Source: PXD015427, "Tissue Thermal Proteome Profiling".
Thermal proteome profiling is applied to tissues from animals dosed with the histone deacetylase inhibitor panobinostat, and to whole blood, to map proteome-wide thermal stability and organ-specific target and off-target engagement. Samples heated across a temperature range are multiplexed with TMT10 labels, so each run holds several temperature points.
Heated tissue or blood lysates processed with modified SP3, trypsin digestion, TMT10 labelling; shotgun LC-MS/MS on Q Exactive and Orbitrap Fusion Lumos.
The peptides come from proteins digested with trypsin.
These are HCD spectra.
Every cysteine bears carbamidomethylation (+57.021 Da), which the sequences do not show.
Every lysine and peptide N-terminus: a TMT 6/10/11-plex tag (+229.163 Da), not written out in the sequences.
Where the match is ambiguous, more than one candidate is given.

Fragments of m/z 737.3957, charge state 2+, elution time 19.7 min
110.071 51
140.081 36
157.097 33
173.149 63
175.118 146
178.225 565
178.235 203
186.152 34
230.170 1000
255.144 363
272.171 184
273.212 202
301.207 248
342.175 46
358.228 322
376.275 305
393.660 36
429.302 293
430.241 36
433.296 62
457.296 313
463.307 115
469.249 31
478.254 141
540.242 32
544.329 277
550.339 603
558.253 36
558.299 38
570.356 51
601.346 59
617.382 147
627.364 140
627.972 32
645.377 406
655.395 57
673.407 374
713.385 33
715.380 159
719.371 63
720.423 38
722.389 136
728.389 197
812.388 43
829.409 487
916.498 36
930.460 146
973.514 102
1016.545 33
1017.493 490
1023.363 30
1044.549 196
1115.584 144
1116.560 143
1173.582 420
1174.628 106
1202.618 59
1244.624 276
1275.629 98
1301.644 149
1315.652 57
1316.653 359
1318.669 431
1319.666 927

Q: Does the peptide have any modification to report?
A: No, there is none to report.

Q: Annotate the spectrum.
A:
175.118,y1
272.171,y2
430.241,y4
558.299,y6
829.409,y9
930.460,y10
1017.493,y11
1116.560,y12
1173.582,y13
301.207,b1
358.228,b2
457.296,b3
544.329,b4
645.377,b5
916.498,b8
973.514,b9
1044.549,b10
1115.584,b11
1202.618,b12
255.144,y2-NH3
342.175,y3-NH3
812.388,y9-NH3
627.364,b5-H2O
273.212,a1
429.302,a3
617.382,a5
1174.628,a12
728.389,prec-H2O(2+)
157.097,int(GV)
230.170,cleaved tag

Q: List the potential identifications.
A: AGVSTPSSGAASPR
Conf.: near certain, 99%

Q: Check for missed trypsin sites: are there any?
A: There are none.

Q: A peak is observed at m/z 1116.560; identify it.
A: The signal at m/z 1116.560 corresponds to y12, namely the last 12 residues (VSTPSSGAASPR), charge 1+.

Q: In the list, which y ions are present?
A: y1, y2, y4, y6, y9, y10, y11, y12 and y13.

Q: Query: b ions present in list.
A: b1, b2, b3, b4, b5, b8, b9, b10, b11 and b12.